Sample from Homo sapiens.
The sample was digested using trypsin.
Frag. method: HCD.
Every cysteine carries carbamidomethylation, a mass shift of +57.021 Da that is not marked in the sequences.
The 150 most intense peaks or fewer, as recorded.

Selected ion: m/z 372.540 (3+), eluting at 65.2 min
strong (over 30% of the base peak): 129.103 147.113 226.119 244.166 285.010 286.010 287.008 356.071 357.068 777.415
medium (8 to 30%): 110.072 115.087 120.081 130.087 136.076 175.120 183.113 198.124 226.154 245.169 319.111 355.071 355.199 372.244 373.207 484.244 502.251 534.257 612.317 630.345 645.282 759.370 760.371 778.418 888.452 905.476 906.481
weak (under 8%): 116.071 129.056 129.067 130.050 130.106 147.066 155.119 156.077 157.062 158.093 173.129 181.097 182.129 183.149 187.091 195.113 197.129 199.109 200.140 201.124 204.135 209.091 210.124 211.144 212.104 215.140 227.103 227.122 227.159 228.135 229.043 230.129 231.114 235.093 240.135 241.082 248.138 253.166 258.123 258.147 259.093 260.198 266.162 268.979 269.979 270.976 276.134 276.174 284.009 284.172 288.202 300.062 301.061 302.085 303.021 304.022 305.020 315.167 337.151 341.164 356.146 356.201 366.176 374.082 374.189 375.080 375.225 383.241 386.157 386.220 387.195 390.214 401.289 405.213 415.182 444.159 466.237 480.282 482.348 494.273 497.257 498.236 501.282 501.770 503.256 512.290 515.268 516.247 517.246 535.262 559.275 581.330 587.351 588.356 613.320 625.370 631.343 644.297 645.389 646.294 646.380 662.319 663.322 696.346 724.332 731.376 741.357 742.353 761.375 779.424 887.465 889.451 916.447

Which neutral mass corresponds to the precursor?
M = (m/z − 1.00728) × 3 = 1114.598 Da.

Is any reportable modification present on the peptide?
None to report.

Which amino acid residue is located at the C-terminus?
Residue: lysine (K).

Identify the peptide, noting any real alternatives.
LPQFKEEPK, 90%

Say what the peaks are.
immonium F	120.08
y1-H2O	129.10
y1-NH3	130.09
y1-H2O isotope	130.11
y1	147.11
a2	183.15
b2	211.14
y2-H2O	226.15
y2-H2O isotope	227.16
y2	244.17
y2 isotope	245.17
y3-H2O	355.20
internal EEP	356.15
y3-H2O isotope	356.20
internal FKE	405.21
y4-H2O	484.24
internal PQFK	501.28
y8²⁺	501.77
y4	502.25
y4 isotope	503.26
internal FKEE	534.26
internal FKEE isotope	535.26
y5	630.35
y5 isotope	631.34
internal PQFKEE	759.37
internal PQFKEE isotope	760.37
internal PQFKEE 2nd isotope	761.38
y6	777.42
y6 isotope	778.42
y6 2nd isotope	779.42
y7-H2O	887.47
y7-NH3	888.45
y7-NH3 isotope	889.45
y7	905.48
y7 isotope	906.48